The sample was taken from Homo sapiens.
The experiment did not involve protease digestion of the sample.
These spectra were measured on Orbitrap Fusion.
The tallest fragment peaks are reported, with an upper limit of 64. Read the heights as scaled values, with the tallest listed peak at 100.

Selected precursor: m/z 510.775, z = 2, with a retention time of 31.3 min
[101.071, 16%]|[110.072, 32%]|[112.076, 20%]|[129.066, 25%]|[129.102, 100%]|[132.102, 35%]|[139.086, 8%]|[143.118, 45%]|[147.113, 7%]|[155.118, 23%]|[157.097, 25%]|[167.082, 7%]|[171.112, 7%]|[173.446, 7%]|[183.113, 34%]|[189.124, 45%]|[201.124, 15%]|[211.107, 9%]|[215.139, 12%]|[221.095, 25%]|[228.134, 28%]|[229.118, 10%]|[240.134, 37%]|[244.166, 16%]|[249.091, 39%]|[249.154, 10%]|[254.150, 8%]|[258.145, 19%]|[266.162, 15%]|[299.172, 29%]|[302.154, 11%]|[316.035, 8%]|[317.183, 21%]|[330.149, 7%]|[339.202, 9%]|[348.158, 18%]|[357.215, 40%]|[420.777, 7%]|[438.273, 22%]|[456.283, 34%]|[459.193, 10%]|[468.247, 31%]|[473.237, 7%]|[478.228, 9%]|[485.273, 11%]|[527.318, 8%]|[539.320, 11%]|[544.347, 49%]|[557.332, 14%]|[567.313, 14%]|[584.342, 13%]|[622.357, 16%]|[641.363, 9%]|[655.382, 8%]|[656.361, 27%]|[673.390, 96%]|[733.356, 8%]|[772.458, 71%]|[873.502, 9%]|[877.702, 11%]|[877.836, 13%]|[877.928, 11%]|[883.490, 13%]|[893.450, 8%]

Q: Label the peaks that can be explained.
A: 132.10 [y1], 189.12 [y2], 317.18 [y3], 544.35 [y5], 673.39 [y6], 772.46 [y7], 873.50 [y8], 249.09 [b2], 348.16 [b3], 171.11 [y2-H2O], 299.17 [y3-H2O], 527.32 [y5-NH3], 655.38 [y6-H2O], 656.36 [y6-NH3], 330.15 [b3-H2O], 459.19 [b4-H2O], 221.10 [a2], 339.20 [int. VEK-H2O], 357.22 [int. VEK], 456.28 [int. VEKV], 485.27 [int. EKVQ], 101.07 [Q immonium]

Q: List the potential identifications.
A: M[Oxidation]TVEKVQGI
Probability correct: 0.99
Runners-up: nothing close

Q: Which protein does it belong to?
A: Gametogenetin-binding protein 2 (GGNBP2, Q9H3C7), residues 341 to 349.

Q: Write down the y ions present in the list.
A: y1, y2, y3, y5, y6, y7 and y8.

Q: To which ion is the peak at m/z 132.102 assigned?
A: The peak at m/z 132.102 comes from y1, that is, the last residue (I), charge 1+.

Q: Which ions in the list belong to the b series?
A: b2 and b3.